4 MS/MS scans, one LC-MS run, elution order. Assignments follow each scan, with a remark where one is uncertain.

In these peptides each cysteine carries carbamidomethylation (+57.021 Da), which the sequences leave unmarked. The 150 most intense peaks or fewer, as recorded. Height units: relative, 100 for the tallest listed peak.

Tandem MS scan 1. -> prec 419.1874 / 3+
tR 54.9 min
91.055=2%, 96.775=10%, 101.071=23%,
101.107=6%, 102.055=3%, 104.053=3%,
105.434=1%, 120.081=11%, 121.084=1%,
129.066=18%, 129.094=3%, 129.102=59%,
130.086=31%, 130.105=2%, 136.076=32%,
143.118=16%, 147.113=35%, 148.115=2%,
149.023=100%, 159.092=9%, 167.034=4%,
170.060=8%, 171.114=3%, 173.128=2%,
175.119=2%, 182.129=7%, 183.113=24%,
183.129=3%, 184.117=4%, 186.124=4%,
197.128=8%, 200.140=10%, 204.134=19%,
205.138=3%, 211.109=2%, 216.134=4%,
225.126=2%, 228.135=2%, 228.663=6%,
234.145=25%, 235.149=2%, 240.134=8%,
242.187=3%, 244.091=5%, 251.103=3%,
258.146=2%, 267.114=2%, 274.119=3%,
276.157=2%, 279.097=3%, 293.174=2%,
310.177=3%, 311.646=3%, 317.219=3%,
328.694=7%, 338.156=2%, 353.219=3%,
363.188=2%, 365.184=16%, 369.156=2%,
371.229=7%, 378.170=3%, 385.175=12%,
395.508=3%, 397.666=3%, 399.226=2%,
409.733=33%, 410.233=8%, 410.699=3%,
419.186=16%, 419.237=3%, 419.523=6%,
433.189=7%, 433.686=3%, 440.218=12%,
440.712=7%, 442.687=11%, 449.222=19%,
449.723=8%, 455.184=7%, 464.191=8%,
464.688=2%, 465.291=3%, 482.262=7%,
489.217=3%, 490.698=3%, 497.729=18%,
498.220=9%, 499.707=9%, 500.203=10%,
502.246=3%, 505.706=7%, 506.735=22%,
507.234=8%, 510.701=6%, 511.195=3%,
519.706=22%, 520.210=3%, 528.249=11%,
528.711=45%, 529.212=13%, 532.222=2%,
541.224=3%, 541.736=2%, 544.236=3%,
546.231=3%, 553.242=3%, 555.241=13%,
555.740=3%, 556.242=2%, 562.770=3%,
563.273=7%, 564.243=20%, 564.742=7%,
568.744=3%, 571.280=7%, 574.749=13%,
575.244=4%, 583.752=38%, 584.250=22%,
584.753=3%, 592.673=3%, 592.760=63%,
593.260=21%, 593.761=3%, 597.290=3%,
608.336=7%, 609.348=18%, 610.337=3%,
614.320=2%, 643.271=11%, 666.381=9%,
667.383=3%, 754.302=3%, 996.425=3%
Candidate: not identified
Precursor neutral mass: 1254.540 Da

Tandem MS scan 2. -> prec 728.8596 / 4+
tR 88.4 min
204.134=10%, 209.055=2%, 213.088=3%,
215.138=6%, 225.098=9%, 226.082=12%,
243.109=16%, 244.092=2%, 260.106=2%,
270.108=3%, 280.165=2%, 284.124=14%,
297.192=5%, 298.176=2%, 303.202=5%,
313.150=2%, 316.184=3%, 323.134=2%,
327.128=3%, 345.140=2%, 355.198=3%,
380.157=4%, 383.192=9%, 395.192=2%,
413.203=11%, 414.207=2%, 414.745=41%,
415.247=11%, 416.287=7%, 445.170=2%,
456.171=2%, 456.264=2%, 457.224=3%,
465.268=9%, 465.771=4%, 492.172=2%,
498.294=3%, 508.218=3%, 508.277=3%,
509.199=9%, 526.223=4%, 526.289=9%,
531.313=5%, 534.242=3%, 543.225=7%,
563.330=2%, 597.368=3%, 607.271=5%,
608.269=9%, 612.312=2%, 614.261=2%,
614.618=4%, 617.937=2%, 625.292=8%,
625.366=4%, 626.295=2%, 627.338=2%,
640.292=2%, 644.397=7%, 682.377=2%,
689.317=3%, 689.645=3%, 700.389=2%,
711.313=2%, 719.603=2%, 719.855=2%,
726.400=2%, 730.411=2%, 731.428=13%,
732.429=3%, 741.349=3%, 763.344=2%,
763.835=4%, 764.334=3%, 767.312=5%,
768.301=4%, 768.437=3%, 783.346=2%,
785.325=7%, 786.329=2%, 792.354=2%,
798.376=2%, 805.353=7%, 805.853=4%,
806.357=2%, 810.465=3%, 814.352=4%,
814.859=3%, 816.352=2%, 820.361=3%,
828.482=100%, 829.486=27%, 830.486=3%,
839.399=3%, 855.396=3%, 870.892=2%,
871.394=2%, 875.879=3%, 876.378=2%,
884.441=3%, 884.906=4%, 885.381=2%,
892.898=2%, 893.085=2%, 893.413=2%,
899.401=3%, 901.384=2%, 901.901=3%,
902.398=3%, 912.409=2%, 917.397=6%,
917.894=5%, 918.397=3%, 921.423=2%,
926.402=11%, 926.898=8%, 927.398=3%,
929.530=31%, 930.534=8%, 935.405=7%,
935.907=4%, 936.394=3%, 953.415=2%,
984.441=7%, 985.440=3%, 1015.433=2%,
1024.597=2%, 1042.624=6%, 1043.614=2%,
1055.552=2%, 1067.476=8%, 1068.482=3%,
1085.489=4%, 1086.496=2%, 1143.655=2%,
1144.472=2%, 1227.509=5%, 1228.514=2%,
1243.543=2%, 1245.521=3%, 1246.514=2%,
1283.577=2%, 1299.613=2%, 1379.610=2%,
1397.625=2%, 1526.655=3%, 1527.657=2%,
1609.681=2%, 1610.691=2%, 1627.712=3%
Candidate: QNPGEVCPAKWEEGGETLTPSLDLVGK picked at isotope +1 (high, 99%)
Chemical formula: C126H199N33O44S; Bonds covered: 17 of 26; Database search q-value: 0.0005; From protein: Alkyl hydroperoxide reductase C (ahpC, P80239); Precursor neutral mass: 2911.409 Da (M+1 peak)
Assigned peaks:
ion	m/z
y2	204.134
internal TL	215.138
b2-H2O	225.098
b2-NH3	226.082
b2	243.109
internal EGG	244.092
internal VC	260.106
internal PSL-H2O	280.165
internal PGE	284.124
internal PAK	297.192
internal PSL	298.176
y3	303.202
internal TLT	316.184
b3-NH3	323.134
internal GGET	345.140
b4-NH3	380.157
internal PGEV	383.192
internal PSLD	413.203
internal PSLD isotope	414.207
y8 2+	414.745
y8 2+ isotope	415.247
y4	416.287
internal WEE	445.170
y9-H2O 2+	456.264
internal CPAK	457.224
y9 2+	465.268
y9 2+ isotope	465.771
b5-H2O	508.218
b5-NH3	509.199
b5	526.223
internal PSLDL	526.289
y5	531.313
internal PGEVC	543.225
y11-H2O 2+	563.330
b6-NH3	608.269
internal PAKWE	612.312
b6	625.292
b6 isotope	626.295
y6	644.397
y7	731.428
y7 isotope	732.429
b13 2+	763.344
b7-H2O	767.312
b7-NH3	768.301
b7	785.325
b7 isotope	786.329
y8-H2O	810.465
b15 2+	820.361
y8	828.482
y8 isotope	829.486
y8 2nd isotope	830.486
b16-H2O 2+	875.879
b16-H2O 2+ isotope	876.378
b17-H2O 2+	926.402
b17-H2O 2+ isotope	926.898
b17-H2O 2+ 2nd isotope	927.398
y9	929.530
y9 isotope	930.534
b17 2+	935.405
b17 2+ isotope	935.907
b9-NH3	936.394
b9	953.415
y10-H2O	1024.597
y11	1143.655
b12-NH3	1379.610

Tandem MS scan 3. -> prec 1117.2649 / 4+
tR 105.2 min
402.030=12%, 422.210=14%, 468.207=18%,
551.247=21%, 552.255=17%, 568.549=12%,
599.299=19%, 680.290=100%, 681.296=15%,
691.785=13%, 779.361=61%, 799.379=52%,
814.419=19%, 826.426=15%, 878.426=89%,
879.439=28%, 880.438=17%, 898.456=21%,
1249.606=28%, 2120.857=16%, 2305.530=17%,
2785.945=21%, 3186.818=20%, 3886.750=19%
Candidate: EGVEAIEAVGQEFDPNLHQAVMQAEDENYGSNIVVEEM[+15.9949]QK picked at isotope +3 (low, 55%); or another sequence or form (low, 45%)
Precursor neutral mass: 4465.030 Da (M+3 peak)
Assigned peaks:
ion	m/z
y3	422.210
b5-H2O	468.207
y4	551.247
y4 isotope	552.255
b6	599.299
y5	680.290
y5 isotope	681.296
y6	779.361
b8	799.379
y7	878.426
b9	898.456
y11	1249.606

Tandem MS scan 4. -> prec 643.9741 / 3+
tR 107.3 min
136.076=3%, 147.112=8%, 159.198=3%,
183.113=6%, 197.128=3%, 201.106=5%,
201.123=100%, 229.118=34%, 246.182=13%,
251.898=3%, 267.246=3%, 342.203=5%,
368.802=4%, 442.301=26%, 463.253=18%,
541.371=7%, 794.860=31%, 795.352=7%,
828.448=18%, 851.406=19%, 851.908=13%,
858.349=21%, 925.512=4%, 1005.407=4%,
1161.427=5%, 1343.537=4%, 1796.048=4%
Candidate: DLLSEYDFPGDDVPVVK with a sodium ion in place of a proton (+21.982 Da); the site is not settled (fairly high, 90%)
From protein: Elongation factor Tu (tuf, P33166); Precursor neutral mass: 1928.900 Da
Assigned peaks:
ion	m/z
Imm-Y	136.076
y1	147.112
internal VP	197.128
a2	201.123
b2	229.118
y2	246.182
b3	342.203
y4	442.301
y9 2+	463.253
y5	541.371
y14 2+	794.860
y8	828.448
y15 2+	851.406
y15 2+ isotope	851.908
b7	858.349
b8	1005.407

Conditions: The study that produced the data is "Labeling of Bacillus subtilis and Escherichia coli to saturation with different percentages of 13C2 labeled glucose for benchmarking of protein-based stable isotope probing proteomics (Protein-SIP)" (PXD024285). Species in the dataset: Escherichia coli and Bacillus subtilis subsp. subtilis 6051-HGW. Benchmark for protein-based stable isotope probing: Escherichia coli and Bacillus subtilis pure cultures were grown to saturation labeling with glucose in which 0 to 10% was replaced by single-carbon labeled 13C2 glucose (eight levels, triplicate cultures). Proteomes were measured to test algorithms estimating 13C content of peptides. Experimental condition: strain: ATCC 6051; material: cells; medium: Bacillus minimal medium with glucose; treatment: glucose-2-13C labeling; dose: 0% 13C2 glucose (natural abundance). Peptides were generated by digestion with trypsin. How were the spectra acquired? On Q Exactive Plus, using HCD.